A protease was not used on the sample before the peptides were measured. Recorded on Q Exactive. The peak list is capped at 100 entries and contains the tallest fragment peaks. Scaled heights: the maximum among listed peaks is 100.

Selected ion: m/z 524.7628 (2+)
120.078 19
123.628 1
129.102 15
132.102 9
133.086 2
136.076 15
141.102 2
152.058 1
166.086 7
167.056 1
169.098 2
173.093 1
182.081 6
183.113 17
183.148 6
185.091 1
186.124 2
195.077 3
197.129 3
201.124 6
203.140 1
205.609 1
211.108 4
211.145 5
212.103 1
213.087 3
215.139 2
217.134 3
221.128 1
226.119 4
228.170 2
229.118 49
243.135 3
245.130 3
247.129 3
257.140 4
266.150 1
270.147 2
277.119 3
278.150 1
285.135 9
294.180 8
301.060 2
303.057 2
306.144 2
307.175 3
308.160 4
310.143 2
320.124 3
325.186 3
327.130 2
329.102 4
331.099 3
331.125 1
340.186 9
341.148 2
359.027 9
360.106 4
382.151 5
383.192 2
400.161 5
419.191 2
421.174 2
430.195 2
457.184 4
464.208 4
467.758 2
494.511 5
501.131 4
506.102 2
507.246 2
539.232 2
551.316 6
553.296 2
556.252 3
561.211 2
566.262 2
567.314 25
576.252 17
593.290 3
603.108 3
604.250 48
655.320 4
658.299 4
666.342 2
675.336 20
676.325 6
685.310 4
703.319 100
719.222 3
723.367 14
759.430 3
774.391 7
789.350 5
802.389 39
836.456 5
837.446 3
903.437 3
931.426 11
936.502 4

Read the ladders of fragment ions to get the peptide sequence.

Given a precursor m/z of 524.7628 and a charge of 2+, the neutral mass equals 1047.511 Da.

b ladder (N-terminus first), start = proton (1.007):
b2 285.135: +284.128 = a gap consistent with F + H
b3 400.161: +115.026 = D
b4 457.184: +57.023 = G
b5 604.250: +147.066 = F
b6 703.319: +99.069 = V
b7 802.389: +99.070 = V
b8 931.426: +129.037 = E
Mass difference, last b ion to MH+ minus H2O: 99.08 = V

Partial sequence: [gap 284.128]DGFVVEV.

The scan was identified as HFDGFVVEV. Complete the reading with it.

284.128 Da is HF, whose residues add up to 284.127.
The peptide's calculated mass is 1047.503 Da.

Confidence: 99%
Ions assigned: [(229.12, "y2-H2O"), (247.13, "y2"), (257.14, "a2"), (285.14, "b2"), (320.12, "FDG internal"), (382.15, "b3-H2O"), (400.16, "b3"), (419.19, "DGFV internal"), (457.18, "b4"), (604.25, "b5"), (685.31, "b6-H2O"), (703.32, "b6"), (774.39, "a7"), (802.39, "b7"), (903.44, "a8"), (931.43, "b8")]